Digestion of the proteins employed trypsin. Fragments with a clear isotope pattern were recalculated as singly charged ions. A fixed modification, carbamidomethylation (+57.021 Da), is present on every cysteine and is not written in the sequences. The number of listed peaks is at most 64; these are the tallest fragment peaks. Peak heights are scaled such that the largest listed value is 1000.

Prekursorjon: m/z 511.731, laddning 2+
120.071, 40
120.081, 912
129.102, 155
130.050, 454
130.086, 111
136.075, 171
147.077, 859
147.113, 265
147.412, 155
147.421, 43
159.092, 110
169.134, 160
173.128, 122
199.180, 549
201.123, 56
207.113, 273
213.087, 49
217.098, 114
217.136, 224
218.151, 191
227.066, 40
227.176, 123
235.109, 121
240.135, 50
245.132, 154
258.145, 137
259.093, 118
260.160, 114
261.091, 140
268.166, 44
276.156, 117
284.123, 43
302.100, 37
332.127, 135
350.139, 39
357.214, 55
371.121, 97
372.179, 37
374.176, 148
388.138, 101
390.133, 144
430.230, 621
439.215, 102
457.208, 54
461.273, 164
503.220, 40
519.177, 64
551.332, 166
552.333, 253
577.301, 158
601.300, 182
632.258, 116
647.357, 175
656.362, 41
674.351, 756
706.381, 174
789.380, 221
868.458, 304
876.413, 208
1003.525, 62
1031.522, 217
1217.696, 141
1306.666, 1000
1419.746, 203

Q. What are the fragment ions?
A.
147.077  y1 +Q
260.160  y2 +I
245.132  b2 +LM
374.176  b3 +E
503.220  b4 +E
632.258  b5 +E
130.050  y1-NH3
217.136  a2

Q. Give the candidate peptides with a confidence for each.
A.
1. LMEEEMIQ [secure]

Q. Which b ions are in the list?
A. b2, b3, b4 and b5.

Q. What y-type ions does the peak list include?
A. y1 and y2.

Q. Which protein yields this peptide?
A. COP9 signalosome complex subunit 4 (SFRICE_000370, A0A2H1WH71, Spodoptera frugiperda), residues 416 to 423 (shared; other genes: 2).